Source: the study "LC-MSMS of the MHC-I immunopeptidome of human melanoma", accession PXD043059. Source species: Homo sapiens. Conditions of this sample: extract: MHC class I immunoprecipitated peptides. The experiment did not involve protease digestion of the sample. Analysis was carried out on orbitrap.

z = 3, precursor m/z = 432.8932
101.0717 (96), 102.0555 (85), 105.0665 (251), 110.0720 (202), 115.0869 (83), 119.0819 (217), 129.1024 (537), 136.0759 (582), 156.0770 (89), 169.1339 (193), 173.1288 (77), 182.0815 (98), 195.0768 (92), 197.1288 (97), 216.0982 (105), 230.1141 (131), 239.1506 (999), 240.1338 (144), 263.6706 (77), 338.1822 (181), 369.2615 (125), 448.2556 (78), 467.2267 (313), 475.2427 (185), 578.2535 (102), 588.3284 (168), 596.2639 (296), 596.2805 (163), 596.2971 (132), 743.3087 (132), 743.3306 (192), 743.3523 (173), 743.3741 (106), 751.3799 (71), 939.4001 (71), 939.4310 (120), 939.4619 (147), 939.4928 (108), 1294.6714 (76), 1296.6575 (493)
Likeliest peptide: TQKPVFEERY
Confidence: very strong
Chemical formula: C59H89N15O18; Calculated monoisotopic mass: 1295.6510 Da; Mass error: +5.2 ppm; Bonds covered: 7 of 9; Protein: Synaptotagmin-17 (SYT17, Q9BSW7); Protein positions: 251-260; Taxon: Homo sapiens; Precursor neutral mass: 1295.658 Da
Peak assignments:
m/z 101.0717: immonium Q
m/z 102.0555: immonium E
m/z 136.0759: immonium Y
m/z 182.0815: y1
m/z 230.1141: b2
m/z 338.1822: y2
m/z 467.2267: y3
m/z 578.2535: y4-H2O
m/z 596.2639: y4
m/z 743.3306: y5
m/z 939.4619: y7
m/z 1296.6575: parent